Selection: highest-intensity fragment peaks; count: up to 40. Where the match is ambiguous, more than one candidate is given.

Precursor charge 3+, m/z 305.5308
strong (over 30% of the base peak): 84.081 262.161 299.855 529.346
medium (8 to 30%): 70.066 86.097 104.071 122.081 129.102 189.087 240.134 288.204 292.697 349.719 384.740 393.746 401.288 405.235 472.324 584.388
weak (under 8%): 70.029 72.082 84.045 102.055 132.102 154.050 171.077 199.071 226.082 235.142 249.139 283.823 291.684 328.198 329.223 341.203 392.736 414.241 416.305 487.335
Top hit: KEKGAIRL
Confidence: 0.99
Modified residues: none | Calculated monoisotopic mass: 913.5709 Da | Mass error: -0.4 ppm | Matched intensity: 59% | Backbone bonds with an ion: 7 of 7 | Species: Homo sapiens | Stretches of unproven order: none
Peak assignments: {"y1 +L": 132.102, "y2 +R": 288.204, "y3 +I": 401.288, "y4 +A": 472.324, "y5 +G": 529.346, "y6++ +K": 329.223, "y7++ +E": 393.746, "y7-H2O++": 384.740, "b2-H2O": 240.134, "b5-NH3++": 249.139, "precursor-NH3+++": 299.855, "E-H2O immonium": 84.045, "K-NH3 immonium": 84.081, "L/I immonium": 86.097, "E immonium": 102.055}

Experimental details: The sample was obtained from Homo sapiens. The study asks how the aminopeptidase ERAP2 shapes the peptide repertoire presented by HLA-B*40:02, an MHC class I allele linked to ankylosing spondylitis. HLA-B*40:02-bound peptides from wild-type and CRISPR ERAP2-knockout C1R-B*40:02 transfectant cells were compared by label-free quantitative LC-MS/MS, with three independent preparations per cell line. Measurement was carried out with no protease digestion. The measurements used Q Exactive as the mass spectrometer and HCD for fragmentation.